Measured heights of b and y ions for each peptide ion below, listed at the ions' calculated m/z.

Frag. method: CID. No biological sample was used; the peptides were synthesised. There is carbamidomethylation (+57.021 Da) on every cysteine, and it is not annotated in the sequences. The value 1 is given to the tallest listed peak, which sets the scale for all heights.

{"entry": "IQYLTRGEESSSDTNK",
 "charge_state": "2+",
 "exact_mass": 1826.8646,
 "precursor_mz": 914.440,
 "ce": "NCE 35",
 "mass_to_charge": [261.156, 362.203, 405.213, 477.230, 518.297, 564.262, 589.296, 605.271, 619.345, 651.294, 655.795, 676.328, 712.337, 733.842, 738.326, 775.446, 784.365, 793.868, 832.468, 841.387, 857.898, 867.369, 961.510, 996.412, 1053.433, 1090.553, 1177.585, 1209.534, 1264.617, 1310.582, 1351.649, 1423.666, 1466.676, 1567.724, 1586.729, 1681.766],
 "rel": [0.03, 0.29, 0.12, 0.08, 0.02, 0.13, 0.02, 0.01, 0.02, 0.12, 0.01, 0.02, 0.09, 0.03, 0.52, 0.37, 0.04, 0.38, 0.13, 0.06, 0.13, 0.26, 0.44, 0.04, 0.24, 0.73, 0.25, 0.07, 0.21, 0.11, 0.17, 0.12, 1.00, 0.26, 0.13, 0.11],
 "label": ["y2", "y3", "b3", "y4", "b4", "y5", "b10++", "y11++", "b5", "y6", "y12++", "b12++", "y13++", "b13++", "y7", "b6", "b14++", "y14++", "b7", "b15++", "y15++", "y8", "b8", "y9", "y10", "b9", "b10", "y11", "b11", "y12", "b12", "y13", "b13", "b14", "y14", "b15"]}

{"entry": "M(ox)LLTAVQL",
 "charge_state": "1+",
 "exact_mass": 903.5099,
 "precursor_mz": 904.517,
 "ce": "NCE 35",
 "mass_to_charge": [261.127, 359.229, 374.211, 475.258, 531.314, 546.296, 644.398, 645.364, 773.423],
 "rel": [0.01, 0.01, 0.08, 0.08, 0.11, 0.20, 0.08, 1.00, 0.54],
 "label": ["b2", "y3", "b3", "b4", "y5", "b5", "y6", "b6", "b7"]}

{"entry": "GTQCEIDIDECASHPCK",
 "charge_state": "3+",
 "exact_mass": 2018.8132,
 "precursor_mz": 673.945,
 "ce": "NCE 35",
 "mass_to_charge": [307.143, 350.166, 404.196, 430.181, 447.166, 494.702, 541.255, 552.216, 576.208, 608.758, 628.287, 666.271, 689.292, 699.324, 722.813, 787.335, 804.319, 808.819, 859.355, 867.350, 917.403, 931.379, 937.361, 988.398, 1032.430, 1103.424],
 "rel": [0.01, 0.02, 0.10, 0.03, 0.04, 0.05, 0.03, 0.11, 0.03, 0.14, 0.03, 0.29, 0.03, 0.02, 0.38, 0.47, 0.02, 0.01, 0.05, 1.00, 0.02, 0.60, 0.01, 0.02, 0.01, 0.04],
 "label": ["y2", "y6++", "y3", "y7++", "b4", "y8++", "y4", "y9++", "b5", "y10++", "y5", "y11++", "b6", "y6", "y12++", "y13++", "b7", "b14++", "y7", "y14++", "b8", "y15++", "b16++", "y8", "b9", "y9"]}

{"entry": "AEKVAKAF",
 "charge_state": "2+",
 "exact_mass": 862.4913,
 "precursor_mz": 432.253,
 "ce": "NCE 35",
 "mass_to_charge": [166.086, 201.087, 237.123, 314.195, 329.182, 332.213, 349.713, 365.218, 396.734, 428.250, 436.255, 499.287, 535.324, 627.382, 663.419, 698.420],
 "rel": [0.22, 0.16, 0.22, 0.02, 0.10, 1.00, 0.24, 0.13, 0.10, 0.09, 0.03, 0.15, 0.58, 0.20, 0.39, 0.18],
 "label": ["y1", "b2", "y2", "b6++", "b3", "y6++", "b7++", "y3", "y7++", "b4", "y4", "b5", "y5", "b6", "y6", "b7"]}

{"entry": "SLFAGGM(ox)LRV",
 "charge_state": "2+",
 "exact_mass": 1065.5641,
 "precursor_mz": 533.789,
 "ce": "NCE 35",
 "mass_to_charge": [201.123, 274.187, 348.192, 360.197, 387.271, 419.229, 433.731, 475.250, 476.250, 490.273, 591.328, 648.350, 680.307, 719.387, 793.391, 866.455],
 "rel": [0.10, 0.05, 0.25, 0.01, 0.05, 0.21, 1.00, 0.49, 0.28, 0.01, 0.13, 0.59, 0.02, 0.39, 0.04, 0.26],
 "label": ["b2", "y2", "b3", "y7++", "y3", "b4", "y8++", "b9++", "b5", "y9++", "y5", "y6", "b7", "y7", "b8", "y8"]}

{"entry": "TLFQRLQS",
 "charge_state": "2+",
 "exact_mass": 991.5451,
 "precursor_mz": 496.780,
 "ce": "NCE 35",
 "mass_to_charge": [215.139, 234.108, 347.193, 362.207, 380.229, 389.714, 444.259, 446.256, 503.294, 631.352, 646.367, 759.451, 778.421, 887.510],
 "rel": [0.35, 0.06, 0.03, 0.10, 0.05, 0.71, 1.00, 0.03, 0.11, 0.22, 0.09, 0.18, 0.88, 0.02],
 "label": ["b2", "y2", "y3", "b3", "b6++", "y6++", "b7++", "y7++", "y4", "y5", "b5", "b6", "y6", "b7"]}

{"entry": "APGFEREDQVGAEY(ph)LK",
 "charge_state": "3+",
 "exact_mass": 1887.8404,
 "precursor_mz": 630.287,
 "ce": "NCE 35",
 "mass_to_charge": [329.669, 373.187, 380.667, 430.202, 451.704, 494.231, 502.230, 503.227, 515.733, 551.744, 565.267, 593.778, 616.266, 658.331, 694.316, 703.306, 758.838, 760.328, 787.373, 815.333, 832.372, 859.396, 860.883, 871.875, 902.400, 909.409, 987.455, 1030.459, 1129.527],
 "rel": [0.01, 0.03, 0.01, 0.04, 0.16, 0.01, 0.03, 0.07, 0.27, 0.25, 0.42, 0.09, 0.01, 0.01, 0.06, 0.12, 0.09, 0.84, 0.03, 0.04, 0.12, 0.13, 1.00, 0.06, 0.04, 0.09, 0.01, 0.09, 0.01],
 "label": ["b6++", "b4", "y6++", "y7++", "b8++", "y8++", "b5", "y3", "b9++", "y9++", "b10++", "b11++", "y10++", "b6", "y11++", "y5", "y12++", "y6", "b7", "b14++", "y13++", "y7", "y14++", "b15++", "b8", "y15++", "y8", "b9", "b10"]}

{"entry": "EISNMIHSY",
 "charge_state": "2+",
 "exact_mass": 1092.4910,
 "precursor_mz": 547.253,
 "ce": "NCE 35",
 "mass_to_charge": [182.081, 243.134, 269.113, 330.166, 382.673, 406.172, 426.189, 444.209, 456.716, 482.731, 519.256, 575.249, 650.297, 688.333, 764.340, 825.392, 851.372, 912.424],
 "rel": [0.13, 0.08, 0.10, 0.01, 0.03, 1.00, 0.64, 0.03, 0.17, 0.03, 0.78, 0.07, 0.46, 0.06, 0.15, 0.03, 0.46, 0.16],
 "label": ["y1", "b2", "y2", "b3", "y6++", "y3", "y7++", "b4", "b8++", "y8++", "y4", "b5", "y5", "b6", "y6", "b7", "y7", "b8"]}